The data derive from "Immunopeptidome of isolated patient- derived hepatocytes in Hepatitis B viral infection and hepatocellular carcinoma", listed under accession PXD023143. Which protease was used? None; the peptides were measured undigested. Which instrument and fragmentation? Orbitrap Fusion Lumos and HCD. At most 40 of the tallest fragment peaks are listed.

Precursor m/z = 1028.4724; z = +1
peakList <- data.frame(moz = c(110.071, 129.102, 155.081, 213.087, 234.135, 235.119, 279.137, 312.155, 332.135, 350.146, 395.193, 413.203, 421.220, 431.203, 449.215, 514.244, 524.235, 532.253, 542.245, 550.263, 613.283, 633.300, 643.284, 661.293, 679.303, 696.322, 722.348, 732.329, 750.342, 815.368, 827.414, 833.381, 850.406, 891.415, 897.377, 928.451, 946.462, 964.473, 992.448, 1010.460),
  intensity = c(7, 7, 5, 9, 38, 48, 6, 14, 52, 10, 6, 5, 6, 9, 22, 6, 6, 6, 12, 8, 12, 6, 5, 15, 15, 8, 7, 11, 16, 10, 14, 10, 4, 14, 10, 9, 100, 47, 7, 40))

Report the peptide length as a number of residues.
It has 9 residues.

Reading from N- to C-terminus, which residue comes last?
Leucine or isoleucine, written L/I.

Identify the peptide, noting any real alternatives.
HPDVTEAM(ox)L (prob. 99%)

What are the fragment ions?
235.119 b2, 964.473 precursor-CH4SO, 1010.460 precursor-H2O, 449.215 b4, 750.342 b7, 679.303 b6, 661.293 b6-H2O, 312.155 int(PDV), 891.415 y8, 827.414 y8-CH4SO, 613.283 int(PDVTEA), 542.245 int(PDVTE), 732.329 b7-H2O, 833.381 b8-CH4SO, 897.377 b8, 350.146 b3, 431.203 b4-H2O, 550.263 b5, 722.348 a7, 110.071 H immonium, 421.220 a4, 532.253 b5-H2O, 279.137 y2, 413.203 int(PDVT)

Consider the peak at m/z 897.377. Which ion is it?
Assignment for m/z 897.377: b8, i.e. the first 8 residues (HPDVTEAM), charge 1+.

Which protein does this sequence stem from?
Polyadenylate-binding protein 1 (PABPC1, P11940), residues 19 to 27 (shared; other genes: 2).